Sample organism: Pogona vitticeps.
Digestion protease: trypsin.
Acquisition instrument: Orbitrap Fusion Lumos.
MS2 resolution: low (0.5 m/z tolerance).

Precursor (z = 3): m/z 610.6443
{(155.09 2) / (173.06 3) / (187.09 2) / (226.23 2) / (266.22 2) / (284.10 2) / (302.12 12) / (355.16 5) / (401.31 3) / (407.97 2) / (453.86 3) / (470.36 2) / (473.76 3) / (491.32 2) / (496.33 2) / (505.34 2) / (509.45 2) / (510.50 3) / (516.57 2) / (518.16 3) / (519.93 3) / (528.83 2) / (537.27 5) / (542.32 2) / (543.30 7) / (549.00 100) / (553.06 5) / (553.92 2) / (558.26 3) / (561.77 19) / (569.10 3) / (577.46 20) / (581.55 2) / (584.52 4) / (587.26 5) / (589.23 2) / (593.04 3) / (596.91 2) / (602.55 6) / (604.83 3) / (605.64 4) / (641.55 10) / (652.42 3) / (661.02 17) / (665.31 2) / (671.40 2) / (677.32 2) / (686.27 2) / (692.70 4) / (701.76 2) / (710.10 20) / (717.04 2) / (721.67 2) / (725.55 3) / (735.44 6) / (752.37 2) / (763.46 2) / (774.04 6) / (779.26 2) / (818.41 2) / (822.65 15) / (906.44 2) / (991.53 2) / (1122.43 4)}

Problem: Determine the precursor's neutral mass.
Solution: Result 1828.911 Da; calc: (m/z − 1.00728) × 3.

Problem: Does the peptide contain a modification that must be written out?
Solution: Nope.

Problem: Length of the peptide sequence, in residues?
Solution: The peptide has 15 residues.

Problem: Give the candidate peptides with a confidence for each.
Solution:
#1 ADPQHKPHRQMLSER, 0.99

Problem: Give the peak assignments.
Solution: 549.00 y13^3 or b5, 577.46 y9^2, 604.83 parent-H2O^3, 641.55 y10^2, 710.10 y11^2, 774.04 y12^2, 822.65 y13^2

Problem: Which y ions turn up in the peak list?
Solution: y9, y10, y11, y12 and y13.